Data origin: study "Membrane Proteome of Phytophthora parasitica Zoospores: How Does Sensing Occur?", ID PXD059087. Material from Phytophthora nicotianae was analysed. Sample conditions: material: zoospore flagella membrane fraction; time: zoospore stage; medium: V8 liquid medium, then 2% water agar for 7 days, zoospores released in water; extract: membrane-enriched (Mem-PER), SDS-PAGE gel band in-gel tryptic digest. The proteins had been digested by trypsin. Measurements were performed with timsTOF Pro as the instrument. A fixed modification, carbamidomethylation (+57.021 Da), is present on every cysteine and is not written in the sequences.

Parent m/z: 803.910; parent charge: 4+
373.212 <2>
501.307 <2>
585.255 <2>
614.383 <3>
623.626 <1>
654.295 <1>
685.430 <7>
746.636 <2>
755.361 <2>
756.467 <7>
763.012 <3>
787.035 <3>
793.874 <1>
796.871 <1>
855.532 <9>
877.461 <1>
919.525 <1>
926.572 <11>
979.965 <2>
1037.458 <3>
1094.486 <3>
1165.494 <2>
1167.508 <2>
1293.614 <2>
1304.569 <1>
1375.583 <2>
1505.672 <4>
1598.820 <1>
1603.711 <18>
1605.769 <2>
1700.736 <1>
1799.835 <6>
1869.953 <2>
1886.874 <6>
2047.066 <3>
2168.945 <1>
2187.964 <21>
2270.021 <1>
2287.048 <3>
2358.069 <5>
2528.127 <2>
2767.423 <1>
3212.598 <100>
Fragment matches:
y3 373.212
y4 501.307
y5 614.383
y6 685.430
y7 756.467
y8 855.532
y9 926.572
y26³⁺ 877.461
y27 2767.423
b6 654.295
b11 1167.508
b12 1304.569
b13 1375.583
b15 1603.711
b17 1799.835
b18 1886.874
b21 2187.964
b21²⁺ 1094.486
b22 2287.048
b22³⁺ 763.012
b23 2358.069
b22-NH3 2270.021
parent 3212.598
PVSADD internal 585.255
What it could be:
* TESQHADAQAQHAEVPVSADDVAVAAIKPQ(deam)K (moderate)
Neutral mass: 3211.611 Da